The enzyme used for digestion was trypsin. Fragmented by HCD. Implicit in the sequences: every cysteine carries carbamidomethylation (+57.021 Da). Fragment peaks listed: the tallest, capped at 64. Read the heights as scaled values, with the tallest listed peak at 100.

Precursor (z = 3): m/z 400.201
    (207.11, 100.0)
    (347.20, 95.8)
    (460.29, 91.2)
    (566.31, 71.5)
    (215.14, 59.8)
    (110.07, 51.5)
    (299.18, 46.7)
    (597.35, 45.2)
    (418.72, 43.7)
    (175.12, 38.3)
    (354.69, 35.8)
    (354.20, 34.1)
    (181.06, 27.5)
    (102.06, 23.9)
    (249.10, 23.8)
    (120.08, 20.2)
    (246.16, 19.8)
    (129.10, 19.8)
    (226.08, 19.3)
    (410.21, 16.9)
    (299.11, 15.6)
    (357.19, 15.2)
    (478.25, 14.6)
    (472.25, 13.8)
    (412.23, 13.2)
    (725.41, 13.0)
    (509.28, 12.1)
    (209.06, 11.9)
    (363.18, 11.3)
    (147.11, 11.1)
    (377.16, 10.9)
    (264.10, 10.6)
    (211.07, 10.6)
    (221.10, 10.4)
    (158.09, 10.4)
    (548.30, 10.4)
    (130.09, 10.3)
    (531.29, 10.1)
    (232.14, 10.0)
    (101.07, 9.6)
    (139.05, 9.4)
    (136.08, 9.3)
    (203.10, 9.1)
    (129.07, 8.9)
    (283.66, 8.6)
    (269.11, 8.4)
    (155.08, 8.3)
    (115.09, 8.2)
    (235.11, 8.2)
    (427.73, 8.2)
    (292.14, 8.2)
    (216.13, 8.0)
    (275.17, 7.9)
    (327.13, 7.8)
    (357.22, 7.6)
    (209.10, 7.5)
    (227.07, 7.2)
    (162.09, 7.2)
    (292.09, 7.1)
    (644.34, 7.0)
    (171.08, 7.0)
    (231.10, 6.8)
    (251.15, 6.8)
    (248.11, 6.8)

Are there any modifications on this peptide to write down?
Yes. Mods: deamidation on Q4.

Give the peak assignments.
175.12 = y1+ +R; 246.16 = y2+ +A; 347.20 = y3+ +T; 460.29 = y4+ +I; 597.35 = y5+ +H; 299.18 = y5++; 725.41 = y6+ +Q; 427.73 = y7++ +Q[Deamidated]; 478.25 = y8++ +T; 158.09 = y1-NH3+; 354.20 = y6-H2O++; 354.69 = y6-NH3++; 418.72 = y7-H2O++; 226.08 = b2-H2O+; 227.07 = b2-NH3+; 327.13 = b3-H2O+; 102.06 = a1+; 203.10 = int(TQ[Deamidated]-CO); 215.14 = int(IT); 231.10 = int(TQ[Deamidated]); 251.15 = int(HI); 101.07 = Q immonium; 110.07 = H immonium

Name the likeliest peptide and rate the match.
1. ENTQ[Deamidated]QHITAR [0.98]

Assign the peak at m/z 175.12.
m/z 175.12 is identified as y1+, representing the last residue (R), charge 1+.